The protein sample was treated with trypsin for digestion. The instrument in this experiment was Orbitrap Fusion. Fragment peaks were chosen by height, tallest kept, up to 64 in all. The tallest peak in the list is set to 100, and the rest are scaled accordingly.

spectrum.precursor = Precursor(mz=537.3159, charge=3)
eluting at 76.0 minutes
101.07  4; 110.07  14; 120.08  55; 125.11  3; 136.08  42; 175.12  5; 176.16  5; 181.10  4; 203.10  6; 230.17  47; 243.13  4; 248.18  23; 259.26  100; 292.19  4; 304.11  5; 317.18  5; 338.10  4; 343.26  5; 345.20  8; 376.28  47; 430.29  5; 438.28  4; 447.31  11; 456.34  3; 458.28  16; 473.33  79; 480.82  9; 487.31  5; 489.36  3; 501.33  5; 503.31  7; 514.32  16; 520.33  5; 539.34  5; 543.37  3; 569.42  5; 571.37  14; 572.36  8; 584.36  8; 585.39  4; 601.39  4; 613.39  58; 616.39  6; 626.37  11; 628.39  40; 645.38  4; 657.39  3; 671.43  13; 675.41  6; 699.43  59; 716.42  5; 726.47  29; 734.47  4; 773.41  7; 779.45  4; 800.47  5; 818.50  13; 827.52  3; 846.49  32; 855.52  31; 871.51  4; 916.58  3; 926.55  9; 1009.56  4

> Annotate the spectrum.
  376.28 y1 +K[TMT6plex]
  473.33 y2 +P
  601.39 y3 +Q
  345.20 b1 +[TMT6plex]-N[Deamidated]
  458.28 b2 +L
  571.37 b3 +I
  628.39 b4 +G
  699.43 b5 +A
  846.49 b6 +F
  1009.56 b7 +Y
  584.36 y3-17
  430.29 a2
  543.37 a3
  671.43 a5
  818.50 a6
  101.07 immonium Q
  120.08 immonium F
  136.08 immonium Y
  230.17 intact tag

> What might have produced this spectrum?
[TMT6plex]-N[Deamidated]LIGAFYQPK[TMT6plex], secure